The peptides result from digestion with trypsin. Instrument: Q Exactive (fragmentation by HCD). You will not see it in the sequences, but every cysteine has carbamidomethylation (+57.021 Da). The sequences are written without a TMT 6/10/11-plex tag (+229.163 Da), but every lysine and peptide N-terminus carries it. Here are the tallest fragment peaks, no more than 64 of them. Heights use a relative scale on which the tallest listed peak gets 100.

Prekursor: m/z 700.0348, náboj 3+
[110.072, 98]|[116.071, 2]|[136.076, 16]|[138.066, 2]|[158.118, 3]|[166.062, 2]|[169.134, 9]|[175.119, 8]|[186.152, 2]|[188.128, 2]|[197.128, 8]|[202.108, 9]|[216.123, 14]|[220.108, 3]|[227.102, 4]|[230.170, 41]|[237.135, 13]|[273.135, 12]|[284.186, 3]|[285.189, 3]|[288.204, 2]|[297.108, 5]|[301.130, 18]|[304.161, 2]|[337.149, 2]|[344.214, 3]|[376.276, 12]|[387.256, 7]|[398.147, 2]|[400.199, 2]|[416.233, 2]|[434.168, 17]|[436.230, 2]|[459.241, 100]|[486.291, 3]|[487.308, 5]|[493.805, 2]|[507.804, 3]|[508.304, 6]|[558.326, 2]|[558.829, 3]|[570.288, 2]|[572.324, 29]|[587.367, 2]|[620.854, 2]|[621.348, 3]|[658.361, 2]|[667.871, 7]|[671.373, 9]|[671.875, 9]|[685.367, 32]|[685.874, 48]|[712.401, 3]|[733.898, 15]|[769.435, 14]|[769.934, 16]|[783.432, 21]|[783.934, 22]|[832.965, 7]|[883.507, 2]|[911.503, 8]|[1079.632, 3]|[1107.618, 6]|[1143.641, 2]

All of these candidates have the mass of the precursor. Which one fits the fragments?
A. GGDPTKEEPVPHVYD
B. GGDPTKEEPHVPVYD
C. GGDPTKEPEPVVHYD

Best fit: C
Number of matched b and y ions: 8 for A, 7 for B and 12 for C.

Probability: 99%
Matched peaks: Imm-H (110.072) | Imm-Y (136.076) | int PV-CO (169.134) | int PV (197.128) | int EP (227.102) | tag ion (230.170) | int VH (237.135) | int HY-CO (273.135) | y2 (297.108) | int HY (301.130) | b2 (344.214) | int VHY (400.199) | y3 (434.168) | b3 (459.241) | int KE (487.308) | b6²⁺ (507.804) | b7²⁺ (572.324) | b8²⁺ (620.854) | b9²⁺ (685.367) | b9²⁺ isotope (685.874) | b10²⁺ (733.898) | b11²⁺ (783.432) | b11²⁺ isotope (783.934) | b12²⁺ (832.965) | int PTKEPE (911.503) | b7 (1143.641)